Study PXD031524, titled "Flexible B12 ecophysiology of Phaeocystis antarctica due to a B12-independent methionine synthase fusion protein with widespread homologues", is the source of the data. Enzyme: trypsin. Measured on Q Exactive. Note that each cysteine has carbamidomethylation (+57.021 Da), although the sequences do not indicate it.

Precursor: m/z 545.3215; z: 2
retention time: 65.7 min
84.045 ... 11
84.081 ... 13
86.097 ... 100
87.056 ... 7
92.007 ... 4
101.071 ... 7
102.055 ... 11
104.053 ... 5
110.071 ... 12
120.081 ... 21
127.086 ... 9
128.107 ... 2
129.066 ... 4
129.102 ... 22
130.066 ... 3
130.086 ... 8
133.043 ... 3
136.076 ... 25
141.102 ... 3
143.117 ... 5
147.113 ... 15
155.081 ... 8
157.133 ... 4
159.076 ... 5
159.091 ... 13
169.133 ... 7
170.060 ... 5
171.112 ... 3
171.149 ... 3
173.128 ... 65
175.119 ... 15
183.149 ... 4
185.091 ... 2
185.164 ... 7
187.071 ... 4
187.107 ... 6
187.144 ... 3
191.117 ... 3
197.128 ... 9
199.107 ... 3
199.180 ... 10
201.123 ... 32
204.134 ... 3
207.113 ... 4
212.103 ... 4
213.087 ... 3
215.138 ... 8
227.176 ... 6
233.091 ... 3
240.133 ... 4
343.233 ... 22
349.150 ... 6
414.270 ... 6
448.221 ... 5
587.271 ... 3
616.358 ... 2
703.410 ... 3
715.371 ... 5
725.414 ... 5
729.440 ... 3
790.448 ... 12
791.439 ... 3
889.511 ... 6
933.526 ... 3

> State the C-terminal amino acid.
That is lysine (K).

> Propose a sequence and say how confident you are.
SLVSFNVPVK, high, 99%

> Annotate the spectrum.
| m/z | ion |
|---|---|
| 84.081 | Imm-K-NH3 |
| 86.097 | Imm-L/I |
| 87.056 | Imm-N |
| 120.081 | Imm-F |
| 129.102 | y1-H2O |
| 130.086 | y1-NH3 |
| 147.113 | y1 |
| 169.133 | int(VP-CO) |
| 173.128 | a2 |
| 187.107 | int(VS) |
| 197.128 | int(VP) |
| 201.123 | b2 |
| 343.233 | y3 |
| 349.150 | int(SFN) |
| 448.221 | int(VSFN) |
| 703.410 | y6 |
| 790.448 | y7 |
| 889.511 | y8 |

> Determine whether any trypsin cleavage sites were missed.
It has none.

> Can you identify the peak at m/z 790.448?
m/z 790.448 represents y7, namely the last 7 residues (SFNVPVK), charge 1+.